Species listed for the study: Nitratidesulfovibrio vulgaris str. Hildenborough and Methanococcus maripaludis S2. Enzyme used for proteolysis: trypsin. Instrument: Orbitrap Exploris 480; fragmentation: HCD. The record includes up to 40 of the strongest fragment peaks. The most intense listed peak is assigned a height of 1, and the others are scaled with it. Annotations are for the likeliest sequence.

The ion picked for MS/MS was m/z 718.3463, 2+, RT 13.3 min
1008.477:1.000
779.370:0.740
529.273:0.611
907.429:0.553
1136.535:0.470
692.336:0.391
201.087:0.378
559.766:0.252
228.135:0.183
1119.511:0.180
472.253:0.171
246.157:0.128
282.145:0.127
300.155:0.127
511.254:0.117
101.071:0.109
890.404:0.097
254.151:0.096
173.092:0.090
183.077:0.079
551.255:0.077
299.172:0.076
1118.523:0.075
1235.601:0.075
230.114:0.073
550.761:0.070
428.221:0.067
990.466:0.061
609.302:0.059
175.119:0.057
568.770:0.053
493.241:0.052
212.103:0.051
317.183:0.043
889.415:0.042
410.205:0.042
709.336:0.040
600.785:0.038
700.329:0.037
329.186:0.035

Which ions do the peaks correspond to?
Imm-Q: 101.071
a2: 173.092
y1: 175.119
b2-H2O: 183.077
b2: 201.087
int(QT-H2O): 212.103
int(VQ): 228.135
int(QT): 230.114
y2: 246.157
b3-H2O: 282.145
int(AVQ): 299.172
b3: 300.155
int(VQT): 329.186
b4-H2O: 410.205
y4: 472.253
b5-H2O: 511.254
y5: 529.273
y10-H2O 2+: 559.766
y10 2+: 568.770
y11-H2O 2+: 609.302
y6: 692.336
precursor-H2O 2+: 709.336
y7: 779.370
b8-H2O: 889.415
y9-H2O: 990.466
y9: 1008.477
y10-H2O: 1118.523
y10-NH3: 1119.511
y10: 1136.535
y11: 1235.601

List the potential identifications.
1) EAVQTQSYGPEAR (near certain, 99%)

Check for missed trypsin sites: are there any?
None present.

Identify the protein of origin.
2-oxoglutarate oxidoreductase gamma subunit (korG, Q6LXN4, Methanococcus maripaludis), residues 33 to 45.

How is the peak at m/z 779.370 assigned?
The signal at m/z 779.370 corresponds to y7, namely the last 7 residues (SYGPEAR), charge 1+.